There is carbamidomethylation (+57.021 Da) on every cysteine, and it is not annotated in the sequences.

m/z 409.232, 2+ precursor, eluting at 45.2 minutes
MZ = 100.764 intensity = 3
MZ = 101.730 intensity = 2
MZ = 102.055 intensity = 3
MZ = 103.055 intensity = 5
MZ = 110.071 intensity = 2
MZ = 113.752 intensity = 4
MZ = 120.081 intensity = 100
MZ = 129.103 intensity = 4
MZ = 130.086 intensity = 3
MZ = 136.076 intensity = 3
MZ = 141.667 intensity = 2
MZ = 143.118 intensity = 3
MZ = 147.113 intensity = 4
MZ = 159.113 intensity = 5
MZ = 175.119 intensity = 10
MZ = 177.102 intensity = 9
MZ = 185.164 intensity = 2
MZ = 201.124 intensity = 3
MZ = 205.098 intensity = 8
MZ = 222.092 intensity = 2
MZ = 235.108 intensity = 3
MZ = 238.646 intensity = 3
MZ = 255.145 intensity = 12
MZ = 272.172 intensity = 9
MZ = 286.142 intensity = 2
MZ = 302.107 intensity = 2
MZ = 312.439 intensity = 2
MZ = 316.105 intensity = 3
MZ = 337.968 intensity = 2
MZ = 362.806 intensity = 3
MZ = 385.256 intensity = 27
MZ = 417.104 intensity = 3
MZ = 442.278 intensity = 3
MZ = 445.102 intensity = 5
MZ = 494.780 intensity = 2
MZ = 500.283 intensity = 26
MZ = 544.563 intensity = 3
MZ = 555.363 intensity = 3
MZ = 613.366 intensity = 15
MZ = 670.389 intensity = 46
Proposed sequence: FGLDLPR [0.98]
Chemical formula: C38H60N10O10 | Bond coverage: 6 of 6 | Precursor neutral mass: 816.449 Da
Annotated peaks:
- imm F, 120.081
- y6, 670.389
- y3, 385.256
- y4, 500.283
- y5, 613.366
- y2-NH3, 255.145
- y1, 175.119
- a2, 177.102
- y2, 272.172
- b2, 205.098
- int(GLD), 286.142

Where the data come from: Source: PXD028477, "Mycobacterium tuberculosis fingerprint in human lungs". The study's record names Homo sapiens and Mycobacterium tuberculosis H37Rv. Recorded for this sample: material: exhaled breath condensate; extract: total protein, trypsin digest. Proteolytic enzyme: trypsin. The measurements were made on Q Exactive HF-X.